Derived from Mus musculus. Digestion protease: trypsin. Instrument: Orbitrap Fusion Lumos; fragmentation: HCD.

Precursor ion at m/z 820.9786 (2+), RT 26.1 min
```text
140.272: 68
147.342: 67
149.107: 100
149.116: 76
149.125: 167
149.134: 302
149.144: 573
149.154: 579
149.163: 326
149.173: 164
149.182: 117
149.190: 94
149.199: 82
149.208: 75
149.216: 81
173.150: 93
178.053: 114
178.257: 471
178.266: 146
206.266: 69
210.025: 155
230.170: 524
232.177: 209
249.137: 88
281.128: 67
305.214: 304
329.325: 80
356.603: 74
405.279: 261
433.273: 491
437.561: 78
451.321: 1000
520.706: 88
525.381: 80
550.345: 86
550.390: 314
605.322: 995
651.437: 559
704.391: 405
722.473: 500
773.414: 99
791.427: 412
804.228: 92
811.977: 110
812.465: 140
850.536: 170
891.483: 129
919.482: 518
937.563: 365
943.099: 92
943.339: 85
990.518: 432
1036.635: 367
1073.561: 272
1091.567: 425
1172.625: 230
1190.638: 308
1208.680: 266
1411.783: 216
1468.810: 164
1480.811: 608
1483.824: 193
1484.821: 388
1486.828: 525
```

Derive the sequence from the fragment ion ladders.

The precursor ion (m/z 820.9786, charge 2+) has a neutral mass of 1639.943 Da.

y ladder, starting at 19.018 for water plus a proton, read from the C-terminus:
y1 451.321: +432.303 = K(+304.21)
y2 550.390: +99.069 = V
y3 651.437: +101.047 = T
y4 722.473: +71.036 = A
y5 850.536: +128.063 = Q
y6 937.563: +87.027 = S
y7 1036.635: +99.072 = V
y9 1208.680: +172.045 = tentatively D + G, order unknown
Step from the last y ion to MH+: 432.27 = Q with the terminal +304.21

b series, N-terminal end first, starting from the mass of a proton (1.007):
b1 433.273: +432.266 = Q with the terminal +304.21
b3 605.322: +172.049 = tentatively D + G, order unknown
b4 704.391: +99.069 = V
b5 791.427: +87.036 = S
b6 919.482: +128.055 = Q
b7 990.518: +71.036 = A
b8 1091.567: +101.049 = T
b9 1190.638: +99.071 = V
Spacing between the final b ion and MH+ minus water: 432.30 = K(+304.21)

Sequence with mass gaps: [+304.2071]-Q<gap 172.049>VSQATVK[+304.2071].

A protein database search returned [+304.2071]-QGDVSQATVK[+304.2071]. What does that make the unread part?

GD accounts for the 172.049 gap (calc. 172.048).
Total: 1639.939 Da calculated, 1639.943 Da from the precursor.

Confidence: 99%
Peak labels: {"tag ion": 305.214, "a_1": 405.279, "b_1": 433.273, "y_1": 451.321, "y_2": 550.390, "b_3": 605.322, "y_3": 651.437, "b_4": 704.391, "y_4": 722.473, "b_5-H2O": 773.414, "b_5": 791.427, "precursor-H2O²⁺": 811.977, "precursor-NH3²⁺": 812.465, "y_5": 850.536, "a_6": 891.483, "b_6": 919.482, "y_6": 937.563, "b_7": 990.518, "y_7": 1036.635, "b_8-H2O": 1073.561, "b_8": 1091.567, "b_9-H2O": 1172.625, "b_9": 1190.638, "y_9": 1208.680}